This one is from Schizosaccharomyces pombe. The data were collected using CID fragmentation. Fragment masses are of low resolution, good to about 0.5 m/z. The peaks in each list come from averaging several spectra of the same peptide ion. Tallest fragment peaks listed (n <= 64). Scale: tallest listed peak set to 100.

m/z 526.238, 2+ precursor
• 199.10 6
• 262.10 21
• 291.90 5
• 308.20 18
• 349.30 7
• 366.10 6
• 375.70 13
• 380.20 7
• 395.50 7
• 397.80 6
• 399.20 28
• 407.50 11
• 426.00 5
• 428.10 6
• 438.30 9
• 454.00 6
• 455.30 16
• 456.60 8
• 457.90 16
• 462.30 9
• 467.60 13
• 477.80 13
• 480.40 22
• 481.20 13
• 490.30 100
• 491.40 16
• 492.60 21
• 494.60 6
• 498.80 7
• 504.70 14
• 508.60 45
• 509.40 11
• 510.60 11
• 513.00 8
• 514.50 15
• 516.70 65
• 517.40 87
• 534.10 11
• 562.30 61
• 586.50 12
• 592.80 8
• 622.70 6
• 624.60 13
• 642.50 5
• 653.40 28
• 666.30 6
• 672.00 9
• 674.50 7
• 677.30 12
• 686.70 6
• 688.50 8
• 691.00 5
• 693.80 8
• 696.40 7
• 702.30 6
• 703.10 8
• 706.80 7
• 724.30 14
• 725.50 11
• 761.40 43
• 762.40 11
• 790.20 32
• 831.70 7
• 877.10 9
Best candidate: Q[-17.0265]SEAYDLSR
Conf.: confident, 99%
PTMs: cyclisation to pyroglutamate on Q1
Theoretical neutral mass: 1050.4618 Da
Matched intensity: 39%
Bond coverage: 6 of 8
Protein match: Sporulation-specific protein 15 (spo15, Q10411)
Residues: 200-208
Taxon: Schizosaccharomyces pombe
Residues whose order the peaks leave open: Q1-S2, S8-R9
Ions assigned:
* 262.10 = y2
* 490.30 = y4
* 653.40 = y5
* 724.30 = y6
* 199.10 = b2
* 399.20 = b4
* 562.30 = b5
* 677.30 = b6
* 790.20 = b7
* 517.40 = precursor-H2O^2
* 491.40 = y4+i